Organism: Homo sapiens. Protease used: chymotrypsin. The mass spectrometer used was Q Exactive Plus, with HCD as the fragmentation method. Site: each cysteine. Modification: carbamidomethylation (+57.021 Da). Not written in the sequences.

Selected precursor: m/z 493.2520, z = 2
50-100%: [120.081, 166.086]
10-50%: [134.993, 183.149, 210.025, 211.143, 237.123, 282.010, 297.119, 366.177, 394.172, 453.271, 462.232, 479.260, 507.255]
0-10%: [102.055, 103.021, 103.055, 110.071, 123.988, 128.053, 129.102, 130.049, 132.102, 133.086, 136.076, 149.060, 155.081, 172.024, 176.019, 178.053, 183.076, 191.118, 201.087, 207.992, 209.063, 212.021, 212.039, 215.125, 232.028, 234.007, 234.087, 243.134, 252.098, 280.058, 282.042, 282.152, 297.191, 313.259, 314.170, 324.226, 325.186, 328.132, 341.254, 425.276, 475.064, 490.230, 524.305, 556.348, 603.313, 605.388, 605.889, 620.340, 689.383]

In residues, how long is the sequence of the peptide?
9 amino acid residues.

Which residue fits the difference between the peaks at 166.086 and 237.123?
Measured gap 71.037 versus residue mass 71.037: a match to alanine (A).

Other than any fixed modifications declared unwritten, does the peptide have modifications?
Yes, it has cyclisation to pyroglutamate on the N-terminus.

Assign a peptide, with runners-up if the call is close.
[Gln->pyro-Glu]-QANPILEAF, probability 0.98

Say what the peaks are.
102.055 -> imm(E) | 120.081 -> imm(F) | 155.081 -> a(2) | 166.086 -> y(1) | 183.076 -> b(2) | 183.149 -> int(PI-CO) | 201.087 -> int(EA) | 211.143 -> int(PI) | 237.123 -> y(2) | 243.134 -> int(LE) | 297.119 -> b(3) | 314.170 -> int(LEA) | 324.226 -> int(PIL) | 325.186 -> int(NPI) | 366.177 -> a(4) | 394.172 -> b(4) | 453.271 -> int(PILE) | 479.260 -> a(5) | 490.230 -> b(5)-NH3 | 507.255 -> b(5) | 524.305 -> int(PILEA) | 603.313 -> b(6)-NH3 | 620.340 -> b(6) | 689.383 -> y(6)